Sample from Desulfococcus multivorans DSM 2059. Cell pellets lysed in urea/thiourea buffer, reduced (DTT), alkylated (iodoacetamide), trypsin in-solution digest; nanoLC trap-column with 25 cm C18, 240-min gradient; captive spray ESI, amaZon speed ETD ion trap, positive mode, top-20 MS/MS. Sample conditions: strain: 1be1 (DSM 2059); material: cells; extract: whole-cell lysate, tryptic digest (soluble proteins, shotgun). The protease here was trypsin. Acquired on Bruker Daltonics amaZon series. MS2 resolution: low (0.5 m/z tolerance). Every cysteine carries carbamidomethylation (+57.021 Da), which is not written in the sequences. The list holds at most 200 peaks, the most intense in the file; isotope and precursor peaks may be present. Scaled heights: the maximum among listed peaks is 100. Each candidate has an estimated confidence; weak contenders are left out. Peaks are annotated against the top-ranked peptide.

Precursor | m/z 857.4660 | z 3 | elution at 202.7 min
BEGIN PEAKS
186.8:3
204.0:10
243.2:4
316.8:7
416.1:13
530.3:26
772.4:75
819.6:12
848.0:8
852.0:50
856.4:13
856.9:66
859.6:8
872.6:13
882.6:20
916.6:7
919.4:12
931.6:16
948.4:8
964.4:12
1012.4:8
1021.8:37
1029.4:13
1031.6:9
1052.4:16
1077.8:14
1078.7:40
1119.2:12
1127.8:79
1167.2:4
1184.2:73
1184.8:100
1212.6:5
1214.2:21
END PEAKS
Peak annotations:
| m/z | ion |
|---|---|
| 204.0 | y2 |
| 416.1 | y4 |
| 530.3 | y5 |
| 859.6 | y8 |
| 916.6 | y9 |
| 1029.4 | y10 |
| 964.4 | b17^2+ |
| 1077.8 | b19^2+ |
| 1127.8 | b20^2+ |
| 1184.2 | b21^2+ |
| 1212.6 | b22^2+ |
Rank 1: DVLRPLNDGEFWVIGESLNVIGK, probability 90%
Molecular formula: C117H184N30O35
Theoretical neutral mass: 2569.3540 Da
Error: +8.6 ppm
Explained intensity: 32%
Cleavages seen: 9 of 22
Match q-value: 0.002
Source protein: Dihydropteroate synthase DHPS (dsmv_0562, S7TF77)
Position in protein: 6-28
Species: Desulfococcus multivorans
Observed mass: 2569.376 Da